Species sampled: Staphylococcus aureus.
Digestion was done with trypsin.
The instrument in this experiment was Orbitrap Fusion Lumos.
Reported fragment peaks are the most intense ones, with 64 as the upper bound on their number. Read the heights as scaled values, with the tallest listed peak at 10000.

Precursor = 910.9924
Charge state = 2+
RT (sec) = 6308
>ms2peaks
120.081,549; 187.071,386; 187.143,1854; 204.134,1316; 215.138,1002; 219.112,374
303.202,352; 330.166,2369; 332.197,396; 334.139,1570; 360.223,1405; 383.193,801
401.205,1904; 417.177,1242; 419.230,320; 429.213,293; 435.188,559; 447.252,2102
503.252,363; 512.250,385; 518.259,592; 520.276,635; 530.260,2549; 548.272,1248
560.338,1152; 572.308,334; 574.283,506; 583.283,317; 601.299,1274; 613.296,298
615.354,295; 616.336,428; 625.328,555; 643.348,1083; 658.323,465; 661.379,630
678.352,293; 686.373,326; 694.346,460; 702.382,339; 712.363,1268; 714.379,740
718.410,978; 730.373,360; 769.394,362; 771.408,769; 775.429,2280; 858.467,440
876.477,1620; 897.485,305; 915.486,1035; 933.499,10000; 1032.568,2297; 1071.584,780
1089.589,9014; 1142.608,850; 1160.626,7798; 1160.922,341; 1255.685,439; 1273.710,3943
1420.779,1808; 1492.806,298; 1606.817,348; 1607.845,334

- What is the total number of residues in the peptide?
  It contains 20 residues.

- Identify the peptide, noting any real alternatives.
  - TIDAFLAGVGTGGTLSGVGK, 99%

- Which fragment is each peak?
  y11: 933.499
y13: 1089.589
y14: 1160.626
y15: 1273.710
b5-H2O: 530.260
b3: 330.166
y12: 1032.568
y9: 775.429
y5: 447.252
b4: 401.205
a2: 187.143
y16: 1420.779
y10: 876.477
int(DAF): 334.139
y4: 360.223
y2: 204.134
b5: 548.272
y6: 560.338
b6-H2O: 643.348
y11-H2O: 915.486
b2: 215.138
y8: 718.410
y14-H2O: 1142.608
b4-H2O: 383.193
y13-H2O: 1071.584
b8-H2O: 771.408
b7-H2O: 714.379
a5: 520.276
imm F: 120.081
y10-H2O: 858.467
int(AFL): 332.197
int(DA): 187.071
int(AF): 219.112
y3: 303.202
y16-NH3^2: 702.382
y14-NH3^2: 572.308

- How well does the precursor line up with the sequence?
  Theoretical m/z = 910.9913, thus error = +1.2 ppm.

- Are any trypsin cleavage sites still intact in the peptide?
  The peptide contains none.